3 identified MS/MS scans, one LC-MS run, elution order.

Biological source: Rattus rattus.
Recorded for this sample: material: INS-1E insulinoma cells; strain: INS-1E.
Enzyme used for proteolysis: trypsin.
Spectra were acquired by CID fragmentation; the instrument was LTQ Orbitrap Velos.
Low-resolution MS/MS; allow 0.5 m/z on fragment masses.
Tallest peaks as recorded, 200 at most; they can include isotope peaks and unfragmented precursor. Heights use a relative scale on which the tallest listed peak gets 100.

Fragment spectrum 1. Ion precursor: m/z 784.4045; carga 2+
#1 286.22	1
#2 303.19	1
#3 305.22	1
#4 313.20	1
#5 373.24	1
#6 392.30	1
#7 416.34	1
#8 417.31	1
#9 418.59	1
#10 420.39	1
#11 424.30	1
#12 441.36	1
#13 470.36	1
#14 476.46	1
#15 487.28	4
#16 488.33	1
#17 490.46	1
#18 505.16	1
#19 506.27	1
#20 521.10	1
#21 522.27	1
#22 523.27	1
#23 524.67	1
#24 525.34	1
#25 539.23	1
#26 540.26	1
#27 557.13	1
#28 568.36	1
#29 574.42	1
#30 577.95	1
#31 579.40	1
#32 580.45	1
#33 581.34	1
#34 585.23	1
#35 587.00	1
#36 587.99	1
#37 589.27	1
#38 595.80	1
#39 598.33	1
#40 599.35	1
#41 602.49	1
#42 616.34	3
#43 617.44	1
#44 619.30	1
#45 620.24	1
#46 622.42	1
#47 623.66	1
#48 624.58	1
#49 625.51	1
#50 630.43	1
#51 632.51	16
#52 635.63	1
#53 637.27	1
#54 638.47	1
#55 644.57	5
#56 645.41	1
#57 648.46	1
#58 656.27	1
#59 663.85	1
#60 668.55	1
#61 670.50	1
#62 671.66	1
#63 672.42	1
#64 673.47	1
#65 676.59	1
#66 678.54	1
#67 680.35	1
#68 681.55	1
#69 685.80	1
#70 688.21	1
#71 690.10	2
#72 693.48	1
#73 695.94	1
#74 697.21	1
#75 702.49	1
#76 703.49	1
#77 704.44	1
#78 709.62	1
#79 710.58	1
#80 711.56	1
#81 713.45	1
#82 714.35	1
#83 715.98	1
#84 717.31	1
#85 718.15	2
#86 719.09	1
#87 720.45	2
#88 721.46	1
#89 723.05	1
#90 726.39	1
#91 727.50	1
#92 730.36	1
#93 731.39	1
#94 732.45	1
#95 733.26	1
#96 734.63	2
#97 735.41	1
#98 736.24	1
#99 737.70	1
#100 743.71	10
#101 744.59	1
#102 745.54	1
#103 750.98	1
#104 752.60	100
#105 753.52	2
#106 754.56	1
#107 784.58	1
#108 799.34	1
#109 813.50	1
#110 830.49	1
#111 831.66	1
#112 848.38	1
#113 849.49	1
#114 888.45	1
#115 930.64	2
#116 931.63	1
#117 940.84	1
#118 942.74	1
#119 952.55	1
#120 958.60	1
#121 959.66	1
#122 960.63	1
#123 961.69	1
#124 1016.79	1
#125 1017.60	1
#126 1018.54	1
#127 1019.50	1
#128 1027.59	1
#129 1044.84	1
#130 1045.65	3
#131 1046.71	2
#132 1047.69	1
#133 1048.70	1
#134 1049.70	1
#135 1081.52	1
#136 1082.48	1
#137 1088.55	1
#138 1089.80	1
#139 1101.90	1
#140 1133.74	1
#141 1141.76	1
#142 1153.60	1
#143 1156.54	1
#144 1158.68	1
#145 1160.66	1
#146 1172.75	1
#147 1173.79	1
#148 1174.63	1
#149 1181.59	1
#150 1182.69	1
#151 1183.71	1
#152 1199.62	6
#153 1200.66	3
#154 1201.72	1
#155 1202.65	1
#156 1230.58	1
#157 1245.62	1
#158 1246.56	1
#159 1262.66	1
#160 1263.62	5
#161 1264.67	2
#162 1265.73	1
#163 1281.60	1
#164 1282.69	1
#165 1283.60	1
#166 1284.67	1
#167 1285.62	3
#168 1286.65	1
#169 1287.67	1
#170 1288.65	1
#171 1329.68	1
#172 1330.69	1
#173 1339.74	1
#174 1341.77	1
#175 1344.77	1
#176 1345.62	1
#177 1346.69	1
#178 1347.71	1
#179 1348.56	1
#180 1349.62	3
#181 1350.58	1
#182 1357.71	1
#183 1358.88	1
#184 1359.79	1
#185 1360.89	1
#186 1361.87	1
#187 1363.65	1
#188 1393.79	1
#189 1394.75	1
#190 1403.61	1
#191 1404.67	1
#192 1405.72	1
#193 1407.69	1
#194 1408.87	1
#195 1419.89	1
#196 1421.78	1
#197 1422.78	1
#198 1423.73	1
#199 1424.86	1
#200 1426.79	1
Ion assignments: 487.28 = y4, 616.34 = y5 +E, 1263.62 = y8 +SQK[iTRAQ8plex], 632.51 = y8++, 690.10 = y9++ +D, 488.33 = y4 isotope, 617.44 = y5 isotope, 1264.67 = y8 isotope
Matches:
1. [Acetyl]-M[Oxidation]DSQK[iTRAQ8plex]EALQR (prob. 90%)

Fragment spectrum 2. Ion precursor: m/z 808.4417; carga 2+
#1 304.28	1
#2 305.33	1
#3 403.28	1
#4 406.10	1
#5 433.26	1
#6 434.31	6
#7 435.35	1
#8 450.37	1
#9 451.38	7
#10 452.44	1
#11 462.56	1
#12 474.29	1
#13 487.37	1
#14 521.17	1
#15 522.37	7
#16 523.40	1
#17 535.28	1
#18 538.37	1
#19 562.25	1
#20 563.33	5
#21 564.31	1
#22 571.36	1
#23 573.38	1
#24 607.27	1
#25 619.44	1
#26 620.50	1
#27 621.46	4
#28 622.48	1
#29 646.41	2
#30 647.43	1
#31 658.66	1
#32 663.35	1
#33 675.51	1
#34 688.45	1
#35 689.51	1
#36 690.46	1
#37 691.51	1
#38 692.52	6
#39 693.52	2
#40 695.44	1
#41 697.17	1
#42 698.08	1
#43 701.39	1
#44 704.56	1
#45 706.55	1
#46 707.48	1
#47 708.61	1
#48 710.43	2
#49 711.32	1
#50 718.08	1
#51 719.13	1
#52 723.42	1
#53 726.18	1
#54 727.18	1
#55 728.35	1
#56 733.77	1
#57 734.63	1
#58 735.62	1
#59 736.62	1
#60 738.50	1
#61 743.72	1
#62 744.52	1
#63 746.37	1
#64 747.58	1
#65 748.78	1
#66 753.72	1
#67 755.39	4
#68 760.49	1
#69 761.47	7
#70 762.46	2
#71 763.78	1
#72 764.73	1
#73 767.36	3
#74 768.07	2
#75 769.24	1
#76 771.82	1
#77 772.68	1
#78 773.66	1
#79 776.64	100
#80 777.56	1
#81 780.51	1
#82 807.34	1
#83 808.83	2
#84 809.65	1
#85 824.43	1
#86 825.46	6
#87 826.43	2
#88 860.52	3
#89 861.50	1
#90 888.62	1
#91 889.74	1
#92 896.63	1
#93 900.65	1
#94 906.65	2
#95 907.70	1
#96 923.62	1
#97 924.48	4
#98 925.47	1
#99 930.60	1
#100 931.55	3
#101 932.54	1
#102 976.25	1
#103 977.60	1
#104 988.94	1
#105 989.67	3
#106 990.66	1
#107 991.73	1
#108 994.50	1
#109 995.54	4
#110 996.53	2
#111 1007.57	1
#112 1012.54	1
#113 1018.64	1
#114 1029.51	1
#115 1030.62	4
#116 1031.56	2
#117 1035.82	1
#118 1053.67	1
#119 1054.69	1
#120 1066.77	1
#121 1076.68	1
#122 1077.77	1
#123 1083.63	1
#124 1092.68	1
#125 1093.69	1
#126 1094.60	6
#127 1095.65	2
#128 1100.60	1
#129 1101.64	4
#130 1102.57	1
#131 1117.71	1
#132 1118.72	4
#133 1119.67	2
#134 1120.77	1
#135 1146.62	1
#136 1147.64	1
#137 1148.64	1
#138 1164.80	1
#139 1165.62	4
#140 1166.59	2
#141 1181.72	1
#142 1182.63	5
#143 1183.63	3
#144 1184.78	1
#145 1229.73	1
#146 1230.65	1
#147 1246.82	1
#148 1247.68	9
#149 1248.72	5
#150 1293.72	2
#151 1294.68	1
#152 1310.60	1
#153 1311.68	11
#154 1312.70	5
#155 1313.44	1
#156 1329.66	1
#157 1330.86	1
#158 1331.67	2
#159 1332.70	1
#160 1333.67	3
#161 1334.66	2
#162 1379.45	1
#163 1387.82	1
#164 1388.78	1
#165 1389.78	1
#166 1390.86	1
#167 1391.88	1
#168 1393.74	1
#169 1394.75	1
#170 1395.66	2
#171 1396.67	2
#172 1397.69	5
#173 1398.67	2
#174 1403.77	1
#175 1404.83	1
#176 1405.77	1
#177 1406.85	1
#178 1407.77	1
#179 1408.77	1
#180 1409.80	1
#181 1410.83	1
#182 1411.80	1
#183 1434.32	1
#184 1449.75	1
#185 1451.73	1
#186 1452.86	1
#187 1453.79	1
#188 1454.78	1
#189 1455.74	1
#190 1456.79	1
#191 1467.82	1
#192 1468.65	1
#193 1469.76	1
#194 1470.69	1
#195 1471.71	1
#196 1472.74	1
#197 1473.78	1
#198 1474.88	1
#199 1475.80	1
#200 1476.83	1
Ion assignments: 451.38 = y1 +K[iTRAQ8plex], 522.37 = y2 +A, 621.46 = y3 +V, 692.52 = y4 +A, 906.65 = y6 +DV, 1182.63 = y8 +EM[Oxidation], 563.33 = b2 +[iTRAQ8plex]-EE, 825.46 = b4 +M[Oxidation]D, 924.48 = b5 +V, 995.54 = b6 +A, 1094.60 = b7 +V, 452.44 = y1 isotope, 523.40 = y2 isotope, 564.31 = b2 isotope, 622.48 = y3 isotope, 693.52 = y4 isotope, 826.43 = b4 isotope, 907.70 = y6 isotope, 925.47 = b5 isotope, 996.53 = b6 isotope, 1095.65 = b7 isotope, 1183.63 = y8 isotope
Matches:
1. [iTRAQ8plex]-EEM[Oxidation]DVAVAK[iTRAQ8plex] (prob. 99%)

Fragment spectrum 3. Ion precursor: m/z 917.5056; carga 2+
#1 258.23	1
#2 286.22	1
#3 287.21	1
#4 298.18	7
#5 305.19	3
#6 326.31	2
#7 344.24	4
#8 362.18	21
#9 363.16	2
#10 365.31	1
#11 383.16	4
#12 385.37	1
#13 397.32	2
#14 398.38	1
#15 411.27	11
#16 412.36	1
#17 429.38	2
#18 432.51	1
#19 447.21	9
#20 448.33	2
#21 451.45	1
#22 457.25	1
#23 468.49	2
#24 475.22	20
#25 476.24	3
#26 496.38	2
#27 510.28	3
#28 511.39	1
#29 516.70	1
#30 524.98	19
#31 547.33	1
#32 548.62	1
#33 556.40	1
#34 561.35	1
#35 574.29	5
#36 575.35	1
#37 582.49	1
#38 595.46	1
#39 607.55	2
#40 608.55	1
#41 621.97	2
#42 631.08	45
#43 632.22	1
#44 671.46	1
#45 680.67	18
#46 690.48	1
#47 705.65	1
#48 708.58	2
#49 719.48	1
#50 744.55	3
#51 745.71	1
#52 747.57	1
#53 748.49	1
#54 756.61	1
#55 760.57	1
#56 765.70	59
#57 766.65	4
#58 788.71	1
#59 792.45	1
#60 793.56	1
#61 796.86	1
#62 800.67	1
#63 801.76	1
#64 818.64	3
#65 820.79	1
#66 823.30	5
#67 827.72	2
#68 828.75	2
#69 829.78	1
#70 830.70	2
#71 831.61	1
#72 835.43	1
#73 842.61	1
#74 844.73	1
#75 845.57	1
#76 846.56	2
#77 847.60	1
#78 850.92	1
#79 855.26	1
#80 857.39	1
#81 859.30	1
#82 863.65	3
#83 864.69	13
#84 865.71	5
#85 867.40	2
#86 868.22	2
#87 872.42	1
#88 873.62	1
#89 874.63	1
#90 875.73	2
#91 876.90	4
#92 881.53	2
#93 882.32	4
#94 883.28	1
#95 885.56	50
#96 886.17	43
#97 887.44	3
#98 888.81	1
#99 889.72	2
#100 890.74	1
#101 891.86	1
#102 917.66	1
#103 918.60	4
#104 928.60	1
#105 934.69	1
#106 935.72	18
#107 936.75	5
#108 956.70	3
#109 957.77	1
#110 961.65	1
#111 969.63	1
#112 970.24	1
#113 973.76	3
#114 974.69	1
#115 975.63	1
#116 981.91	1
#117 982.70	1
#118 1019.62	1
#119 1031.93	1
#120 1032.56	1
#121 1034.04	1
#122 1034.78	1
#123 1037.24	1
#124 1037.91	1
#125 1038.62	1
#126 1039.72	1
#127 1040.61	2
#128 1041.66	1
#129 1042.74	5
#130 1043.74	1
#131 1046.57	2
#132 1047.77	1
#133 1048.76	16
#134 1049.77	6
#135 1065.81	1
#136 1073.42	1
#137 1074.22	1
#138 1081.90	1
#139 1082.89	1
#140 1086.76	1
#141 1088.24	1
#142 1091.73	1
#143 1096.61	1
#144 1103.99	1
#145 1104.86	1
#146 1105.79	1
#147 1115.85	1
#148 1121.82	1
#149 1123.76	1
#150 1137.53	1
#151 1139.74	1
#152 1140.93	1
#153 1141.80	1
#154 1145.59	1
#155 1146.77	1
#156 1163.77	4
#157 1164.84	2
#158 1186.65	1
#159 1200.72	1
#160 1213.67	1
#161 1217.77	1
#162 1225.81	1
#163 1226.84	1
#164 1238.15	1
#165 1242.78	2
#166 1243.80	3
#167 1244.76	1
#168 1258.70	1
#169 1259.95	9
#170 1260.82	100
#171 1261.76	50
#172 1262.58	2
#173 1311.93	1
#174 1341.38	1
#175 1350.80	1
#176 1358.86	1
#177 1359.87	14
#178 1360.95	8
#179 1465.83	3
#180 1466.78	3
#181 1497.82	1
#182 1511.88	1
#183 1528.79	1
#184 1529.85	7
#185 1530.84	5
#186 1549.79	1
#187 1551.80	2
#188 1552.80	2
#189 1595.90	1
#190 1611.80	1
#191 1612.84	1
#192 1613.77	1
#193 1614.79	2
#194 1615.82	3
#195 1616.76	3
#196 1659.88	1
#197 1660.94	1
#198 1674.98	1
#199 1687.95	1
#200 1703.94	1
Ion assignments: 708.58 = y3 +TK[iTRAQ8plex]R, 864.69 = y5 +VG, 935.72 = y6 +A, 1048.76 = y7 +I, 524.98 = y7++, 1163.77 = y8 +D, 1260.82 = y9 +P, 631.08 = y9++, 1359.87 = y10 +V, 680.67 = y10++, 1529.85 = y12 +GI, 823.30 = y13++ +D, 305.19 = b2 +[Acetyl]-M[Oxidation]D, 362.18 = b3 +G, 475.22 = b4 +I, 574.29 = b5 +V, 846.56 = y5-H2O, 1242.78 = y9-H2O, 1243.80 = y9-NH3, 621.97 = y9-H2O++, 344.24 = b3-H2O, 447.21 = a4, 765.70 = y4 or y12++, 363.16 = b3 isotope, 476.24 = b4 isotope, 575.35 = b5 isotope, 865.71 = y5 isotope, 936.75 = y6 isotope, 1049.77 = y7 isotope, 1164.84 = y8 isotope, 1244.76 = y9-NH3 isotope, 1261.76 = y9 isotope, 1360.95 = y10 isotope, 1530.84 = y12 isotope
Matches:
1. [Acetyl]-M[Oxidation]DGIVPDIAVGTK[iTRAQ8plex]R (prob. 99%)